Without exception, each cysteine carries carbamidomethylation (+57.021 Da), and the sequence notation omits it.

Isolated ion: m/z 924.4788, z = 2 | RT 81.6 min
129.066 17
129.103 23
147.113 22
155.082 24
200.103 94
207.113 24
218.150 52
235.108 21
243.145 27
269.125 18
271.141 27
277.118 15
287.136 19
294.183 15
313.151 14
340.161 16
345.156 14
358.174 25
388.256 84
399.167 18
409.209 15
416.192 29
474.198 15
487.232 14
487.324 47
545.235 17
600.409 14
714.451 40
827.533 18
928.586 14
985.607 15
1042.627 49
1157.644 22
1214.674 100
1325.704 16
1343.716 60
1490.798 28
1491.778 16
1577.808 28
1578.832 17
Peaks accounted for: 147.113 -> y1 +K | 218.150 -> y2 +A | 388.256 -> y4 +GI | 487.324 -> y5 +V | 600.409 -> y6 +I | 714.451 -> y7 +N | 827.533 -> y8 +I | 928.586 -> y9 +T | 985.607 -> y10 +G | 1042.627 -> y11 +G | 1157.644 -> y12 +D | 1214.674 -> y13 +G | 1343.716 -> y14 +E | 1490.798 -> y15 +F | 1577.808 -> y16 +S | 129.066 -> b2 +GA | 200.103 -> b3 +A | 271.141 -> b4 +A | 358.174 -> b5 +S | 129.103 -> y1-H2O | 1325.704 -> y14-H2O | 340.161 -> b5-H2O | 487.232 -> b6-H2O | 243.145 -> a4 | 207.113 -> int SF-CO | 235.108 -> int SF | 277.118 -> int FE
Proposed sequence: GAAASFEGDGGTINIVGIAK, 0.99
Matched intensity: 80% | Backbone bonds with an ion: 17 of 19 | Protein's organism: Paracoccus denitrificans | Observed mass: 1846.943 Da

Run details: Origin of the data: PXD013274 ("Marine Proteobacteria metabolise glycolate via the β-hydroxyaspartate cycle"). Sample source (organism): Paracoccus denitrificans PD1222. The proteins underwent trypsin digestion. The instrument used was Q Exactive.